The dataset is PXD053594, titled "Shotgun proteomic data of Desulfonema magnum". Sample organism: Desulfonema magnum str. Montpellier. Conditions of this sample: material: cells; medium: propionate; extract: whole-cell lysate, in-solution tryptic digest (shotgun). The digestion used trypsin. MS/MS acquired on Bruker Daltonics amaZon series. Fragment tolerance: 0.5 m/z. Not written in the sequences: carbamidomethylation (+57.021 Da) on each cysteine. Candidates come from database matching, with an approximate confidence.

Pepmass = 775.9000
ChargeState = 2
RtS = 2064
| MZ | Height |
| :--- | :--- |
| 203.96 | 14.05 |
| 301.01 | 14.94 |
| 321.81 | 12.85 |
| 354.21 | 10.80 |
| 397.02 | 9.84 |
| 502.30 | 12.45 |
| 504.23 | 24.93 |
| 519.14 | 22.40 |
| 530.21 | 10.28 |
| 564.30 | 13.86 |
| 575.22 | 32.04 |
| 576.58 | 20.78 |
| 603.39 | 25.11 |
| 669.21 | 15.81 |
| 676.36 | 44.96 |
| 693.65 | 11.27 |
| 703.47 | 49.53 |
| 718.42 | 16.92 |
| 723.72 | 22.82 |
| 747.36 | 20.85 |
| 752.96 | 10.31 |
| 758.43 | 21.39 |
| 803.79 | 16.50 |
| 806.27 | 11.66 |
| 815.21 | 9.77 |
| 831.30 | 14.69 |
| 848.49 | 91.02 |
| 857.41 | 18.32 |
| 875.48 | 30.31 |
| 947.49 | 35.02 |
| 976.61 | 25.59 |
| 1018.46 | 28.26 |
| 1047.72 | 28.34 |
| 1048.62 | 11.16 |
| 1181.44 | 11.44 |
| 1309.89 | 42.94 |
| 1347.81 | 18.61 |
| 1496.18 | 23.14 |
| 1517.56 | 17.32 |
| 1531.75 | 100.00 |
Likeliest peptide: IKQYAVTATAGENGK
Estimated probability: 99%
Modifications: none; Formula: C67H111N19O23; Intensity explained: 50%; Backbone bonds with an ion: 9 of 14; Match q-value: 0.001; Protein: Bacterial repeat domain-containing protein (dnm_093440, A0A975BXQ6); Taxon: Desulfonema magnum; Precursor neutral mass: 1549.785 Da; Residues the ladder does not order: I1-K2, Q3-Y4, G11-N13, G14-K15
Peak assignments: 504.23: y5, 575.22: y6, 676.36: y7, 747.36: y8, 848.49: y9, 947.49: y10, 1018.46: y11, 1309.89: y13, 703.47: b6, 875.48: b8, 976.61: b9, 1047.72: b10, 1347.81: b13, 1048.62: b10 M+1